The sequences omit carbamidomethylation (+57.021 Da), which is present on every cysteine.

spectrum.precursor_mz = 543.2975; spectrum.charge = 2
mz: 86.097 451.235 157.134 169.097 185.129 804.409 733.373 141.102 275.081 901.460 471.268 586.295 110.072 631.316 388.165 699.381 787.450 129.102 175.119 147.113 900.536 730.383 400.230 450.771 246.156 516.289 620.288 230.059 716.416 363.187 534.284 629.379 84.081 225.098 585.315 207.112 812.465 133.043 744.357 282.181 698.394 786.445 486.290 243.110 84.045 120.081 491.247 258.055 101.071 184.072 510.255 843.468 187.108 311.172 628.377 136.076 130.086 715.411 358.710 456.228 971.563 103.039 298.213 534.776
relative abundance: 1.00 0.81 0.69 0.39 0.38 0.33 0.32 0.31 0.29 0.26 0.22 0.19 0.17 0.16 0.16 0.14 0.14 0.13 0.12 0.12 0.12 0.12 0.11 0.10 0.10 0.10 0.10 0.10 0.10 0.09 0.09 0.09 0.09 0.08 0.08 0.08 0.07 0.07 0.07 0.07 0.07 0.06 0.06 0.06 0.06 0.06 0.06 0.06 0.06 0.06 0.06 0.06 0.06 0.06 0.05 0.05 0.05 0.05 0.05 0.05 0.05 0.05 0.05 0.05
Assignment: AIPALEQSEK 0.99
Chemical formula: C47H80N12O17; Monoisotopic mass: 1084.5764 Da; Mass error: +3.7 ppm; Explained intensity: 56%; Cleavages seen: 7 of 9; Source protein: Tetratricopeptide repeat protein (MXAN_6891, Q1CX67); Residues: 342-351; Species: Myxococcus xanthus
Fragment annotation: 84.045 = immonium E-H2O, 84.081 = immonium K-NH3, 86.097 = immonium L/I, 101.071 = immonium Q, 129.102 = y1-H2O, 130.086 = y1-NH3, 141.102 = PA-CO internal, 147.113 = y1, 157.134 = a2, 169.097 = PA internal, 185.129 = b2, 282.181 = b3, 363.187 = y3, 451.235 = y8^2, 491.247 = y4, 620.288 = y5, 733.373 = y6, 804.409 = y7, 901.460 = y8
Looks chimeric with: QNIVDLNNR (2+, m/z 543.29): 175.119 = y1, 243.110 = b2, 516.289 = y4, 631.316 = y5, 730.383 = y6, 843.468 = y7

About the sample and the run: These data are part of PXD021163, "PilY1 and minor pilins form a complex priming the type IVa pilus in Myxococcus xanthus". Material from Myxococcus xanthus DK 1622 was analysed. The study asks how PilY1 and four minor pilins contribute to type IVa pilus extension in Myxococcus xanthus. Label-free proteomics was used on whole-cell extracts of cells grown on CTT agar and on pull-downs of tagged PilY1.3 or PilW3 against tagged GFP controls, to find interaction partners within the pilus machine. The sample: strain: DK1622 derivative. Digestion was done with trypsin. The data come from Q Exactive.